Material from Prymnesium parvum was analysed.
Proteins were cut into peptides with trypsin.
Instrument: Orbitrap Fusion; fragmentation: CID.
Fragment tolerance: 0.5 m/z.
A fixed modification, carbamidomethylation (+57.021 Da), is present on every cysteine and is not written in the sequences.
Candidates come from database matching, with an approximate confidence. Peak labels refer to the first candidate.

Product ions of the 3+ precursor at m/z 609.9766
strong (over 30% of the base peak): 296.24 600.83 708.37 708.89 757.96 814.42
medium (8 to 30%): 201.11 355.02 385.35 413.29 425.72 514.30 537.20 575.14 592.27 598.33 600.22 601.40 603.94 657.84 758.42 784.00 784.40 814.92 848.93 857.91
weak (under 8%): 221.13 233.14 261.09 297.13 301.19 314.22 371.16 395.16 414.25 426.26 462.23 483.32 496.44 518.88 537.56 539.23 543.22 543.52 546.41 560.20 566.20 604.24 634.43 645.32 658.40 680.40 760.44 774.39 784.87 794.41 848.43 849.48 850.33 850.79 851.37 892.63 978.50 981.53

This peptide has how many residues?
Peptide length = 16 residues.

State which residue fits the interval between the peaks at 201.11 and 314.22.
The gap equals 113.11 and corresponds to leucine or isoleucine (L/I), which has a residue mass of 113.08.

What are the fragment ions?
y3 at 426.26, y7++ at 425.72, y8++ at 483.32, y9++ at 518.88, y10++ at 600.22, y11++ at 657.84, y12++ at 708.37, y13++ at 757.96, y14++ at 814.42, y15++ at 857.91, b2 at 201.11, b3 at 314.22, b4 at 413.29, b5 at 514.30, b9 at 978.50, y15-H2O++ at 848.93, b3-H2O at 296.24, b7-H2O at 774.39, a4 at 385.35, p-H2O+++ at 603.94, b4 isotope at 414.25

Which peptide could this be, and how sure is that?
LSLVTDYADPLDVHNR, probability 99%

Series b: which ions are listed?
b2, b3, b4, b5 and b9.

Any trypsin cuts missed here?
None present.